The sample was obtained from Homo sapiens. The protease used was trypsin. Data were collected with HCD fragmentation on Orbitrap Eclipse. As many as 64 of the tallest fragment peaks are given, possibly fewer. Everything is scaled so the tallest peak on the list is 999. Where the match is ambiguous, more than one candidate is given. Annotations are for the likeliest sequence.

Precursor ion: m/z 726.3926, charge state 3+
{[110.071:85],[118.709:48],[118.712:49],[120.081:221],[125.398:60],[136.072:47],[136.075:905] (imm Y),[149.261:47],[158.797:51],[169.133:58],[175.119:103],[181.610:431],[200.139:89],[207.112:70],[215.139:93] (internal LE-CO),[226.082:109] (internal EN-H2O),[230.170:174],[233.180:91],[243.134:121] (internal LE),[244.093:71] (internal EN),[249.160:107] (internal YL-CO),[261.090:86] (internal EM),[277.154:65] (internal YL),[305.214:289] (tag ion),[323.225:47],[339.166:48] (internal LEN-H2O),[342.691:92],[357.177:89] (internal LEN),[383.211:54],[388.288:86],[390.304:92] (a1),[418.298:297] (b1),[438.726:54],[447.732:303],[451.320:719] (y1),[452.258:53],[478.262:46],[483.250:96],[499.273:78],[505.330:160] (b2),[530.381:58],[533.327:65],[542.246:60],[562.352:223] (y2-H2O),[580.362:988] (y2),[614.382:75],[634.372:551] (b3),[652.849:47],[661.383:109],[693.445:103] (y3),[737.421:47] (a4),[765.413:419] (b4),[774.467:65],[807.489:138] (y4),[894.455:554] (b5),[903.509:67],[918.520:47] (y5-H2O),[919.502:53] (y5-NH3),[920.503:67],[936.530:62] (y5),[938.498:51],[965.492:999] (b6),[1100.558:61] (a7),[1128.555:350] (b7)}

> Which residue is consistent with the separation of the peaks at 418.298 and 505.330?
It works out to 87.032, which fits serine (S) (residue mass 87.032).

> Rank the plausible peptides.
  [TMTpro]-LSEMEAYLENIEK[TMTpro] (prob. 99%)

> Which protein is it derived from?
U3 small nucleolar ribonucleoprotein protein MPP10 (MPHOSPH10, O00566), residues 207 to 219.

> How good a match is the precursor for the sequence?
Compared with the calculated m/z (726.3934), the error amounts to -1.1 ppm.